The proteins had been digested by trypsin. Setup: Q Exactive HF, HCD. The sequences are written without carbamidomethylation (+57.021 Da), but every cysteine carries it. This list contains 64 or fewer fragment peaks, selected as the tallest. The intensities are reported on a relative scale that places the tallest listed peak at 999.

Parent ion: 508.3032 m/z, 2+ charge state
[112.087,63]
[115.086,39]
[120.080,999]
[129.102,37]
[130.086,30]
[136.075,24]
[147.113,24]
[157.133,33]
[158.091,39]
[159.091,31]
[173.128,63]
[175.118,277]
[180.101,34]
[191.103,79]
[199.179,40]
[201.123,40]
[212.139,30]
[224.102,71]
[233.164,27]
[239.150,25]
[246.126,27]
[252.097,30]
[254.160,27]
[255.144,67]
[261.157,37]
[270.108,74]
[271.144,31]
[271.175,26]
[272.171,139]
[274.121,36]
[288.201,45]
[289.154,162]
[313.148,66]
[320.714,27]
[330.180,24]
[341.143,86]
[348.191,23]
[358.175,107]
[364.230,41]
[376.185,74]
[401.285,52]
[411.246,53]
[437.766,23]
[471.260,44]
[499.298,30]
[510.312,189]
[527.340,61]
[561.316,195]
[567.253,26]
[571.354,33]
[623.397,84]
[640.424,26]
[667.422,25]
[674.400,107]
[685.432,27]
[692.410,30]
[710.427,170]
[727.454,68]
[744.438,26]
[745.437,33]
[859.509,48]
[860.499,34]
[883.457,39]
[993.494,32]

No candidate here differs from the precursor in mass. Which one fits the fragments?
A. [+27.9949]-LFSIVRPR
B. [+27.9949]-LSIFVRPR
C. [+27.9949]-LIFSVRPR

(A)

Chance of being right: 90%
What each peak is: 112.087 imm(R-NH3); 120.080 imm(F); 158.091 y1-NH3; 173.128 SI-CO internal; 175.118 y1; 201.123 SI internal; 254.160 y2-H2O; 255.144 y2-NH3; 261.157 a2; 271.144 b2-H2O; 272.171 y2; 289.154 b2; 320.714 y5 2+; 348.191 a3; 358.175 b3-H2O; 364.230 y6 2+; 376.185 b3; 411.246 y3-NH3; 437.766 y7 2+; 471.260 b4-H2O; 499.298 parent-H2O 2+; 510.312 y4-NH3; 527.340 y4; 623.397 y5-NH3; 640.424 y5; 710.427 y6-NH3; 727.454 y6; 744.438 b6